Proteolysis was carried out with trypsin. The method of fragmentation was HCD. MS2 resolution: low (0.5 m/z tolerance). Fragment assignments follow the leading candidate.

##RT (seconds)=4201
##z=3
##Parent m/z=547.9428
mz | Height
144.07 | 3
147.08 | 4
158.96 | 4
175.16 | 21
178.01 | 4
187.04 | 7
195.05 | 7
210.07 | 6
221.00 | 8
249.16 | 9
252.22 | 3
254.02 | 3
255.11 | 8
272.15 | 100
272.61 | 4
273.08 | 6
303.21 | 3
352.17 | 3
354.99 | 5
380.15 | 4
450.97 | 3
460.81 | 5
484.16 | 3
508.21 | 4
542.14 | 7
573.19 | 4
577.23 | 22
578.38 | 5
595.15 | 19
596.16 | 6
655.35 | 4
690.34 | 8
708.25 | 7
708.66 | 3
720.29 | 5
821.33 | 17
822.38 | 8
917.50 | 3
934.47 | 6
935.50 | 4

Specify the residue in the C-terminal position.
Arginine (R).

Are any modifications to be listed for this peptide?
No, nothing to report.

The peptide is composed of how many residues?
16 residues.

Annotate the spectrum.
175.16 = y1, 272.15 = y2, 573.19 = y4, 720.29 = y5, 934.47 = y7, 195.05 = b2, 380.15 = b5, 508.21 = b7, 595.15 = b8, 708.25 = b9, 917.50 = y7-NH3, 577.23 = b8-H2O, 255.11 = y2-NH3 or b7^2, 821.33 = y6 or b10, 158.96 = immonium W, 578.38 = b8-H2O M+1, 596.16 = b8 M+1, 935.50 = y7 M+1

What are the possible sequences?
GHGAGGASILTFWDPR - 99%

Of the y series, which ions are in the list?
y1, y2, y4, y5 and y7.

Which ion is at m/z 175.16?
The peak at m/z 175.16 is y1: the last residue (R), charge 1+.

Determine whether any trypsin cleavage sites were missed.
None.